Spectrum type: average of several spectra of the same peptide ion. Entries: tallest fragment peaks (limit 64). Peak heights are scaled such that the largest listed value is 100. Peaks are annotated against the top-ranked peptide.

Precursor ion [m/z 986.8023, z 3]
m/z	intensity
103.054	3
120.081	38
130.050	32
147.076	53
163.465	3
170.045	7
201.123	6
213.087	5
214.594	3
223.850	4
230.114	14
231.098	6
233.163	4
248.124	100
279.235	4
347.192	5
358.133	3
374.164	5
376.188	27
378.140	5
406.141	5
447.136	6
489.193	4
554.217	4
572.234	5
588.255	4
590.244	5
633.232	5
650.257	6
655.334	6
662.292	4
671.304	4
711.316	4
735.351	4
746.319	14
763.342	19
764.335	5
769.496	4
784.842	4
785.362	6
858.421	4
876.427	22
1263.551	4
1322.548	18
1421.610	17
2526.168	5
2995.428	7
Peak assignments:
- 147.076: y1 +Q
- 248.124: y2 +T
- 347.192: y3 +V
- 406.141: b4
- 650.257: b6 +PF
- 763.342: b7 +L
- 876.427: b8 +L
- 1322.548: b12
- 1421.610: b13 +V
- 130.050: y1-NH3
- 230.114: y2-H2O
- 231.098: y2-NH3
- 633.232: b6-NH3
- 746.319: b7-NH3
- 858.421: b8-H2O
- 378.140: a4
- 735.351: a7
- 201.123: int. VT
- 376.188: int. FID
- 447.136: int. DSED
- 120.081: immonium F
- 764.335: b7 M+1
First choice: SGM[Oxidation]NPFLLDSEDVFIDLLTDSGTGAVTQ
Confidence: fairly high
Mods: oxidation on M3
Molecular formula: C128H200N30O48S
Bond coverage: 9 of 27
Protein: Tryptophanase (tnaA, P0A853)
Residues the ladder does not order: S1-N4, P5-F6, D9-D12, F14-A25

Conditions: The material is from Escherichia coli. Peptides were fragmented with HCD.